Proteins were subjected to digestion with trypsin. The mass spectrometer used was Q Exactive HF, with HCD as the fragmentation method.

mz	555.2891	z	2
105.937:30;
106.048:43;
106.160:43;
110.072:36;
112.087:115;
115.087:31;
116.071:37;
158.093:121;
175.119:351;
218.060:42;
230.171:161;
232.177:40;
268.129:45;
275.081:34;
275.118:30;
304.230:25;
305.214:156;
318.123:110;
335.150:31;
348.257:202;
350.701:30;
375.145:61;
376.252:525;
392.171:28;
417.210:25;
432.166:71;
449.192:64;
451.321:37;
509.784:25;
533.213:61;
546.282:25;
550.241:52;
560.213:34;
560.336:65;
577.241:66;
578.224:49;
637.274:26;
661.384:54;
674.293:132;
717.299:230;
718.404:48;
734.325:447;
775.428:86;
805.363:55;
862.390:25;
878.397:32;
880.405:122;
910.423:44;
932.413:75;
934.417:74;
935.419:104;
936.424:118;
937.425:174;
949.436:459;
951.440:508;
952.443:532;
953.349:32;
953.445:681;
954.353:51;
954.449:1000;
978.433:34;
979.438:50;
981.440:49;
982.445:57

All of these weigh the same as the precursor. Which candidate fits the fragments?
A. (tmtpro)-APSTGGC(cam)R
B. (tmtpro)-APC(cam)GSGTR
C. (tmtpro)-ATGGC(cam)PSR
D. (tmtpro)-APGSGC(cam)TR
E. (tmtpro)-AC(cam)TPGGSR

Answer: A ((tmtpro)-APSTGGC(cam)R).

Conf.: 99%
Peak annotations: imm(R-NH3) at 112.087, y1-NH3 at 158.093, y1 at 175.119, int GGC(cam) at 275.081, whole tag at 305.214, y2-NH3 at 318.123, y2 at 335.150, a1 at 348.257, y3-NH3 at 375.145, b1 at 376.252, y3 at 392.171, y4-NH3 at 432.166, y4 at 449.192, y5-NH3 at 533.213, prec-H2O^2 at 546.282, y5 at 550.241, int PSTGGC(cam) at 560.213, b3 at 560.336, y6 at 637.274, b4 at 661.384, y7-NH3 at 717.299, b5 at 718.404, y7 at 734.325, b6 at 775.428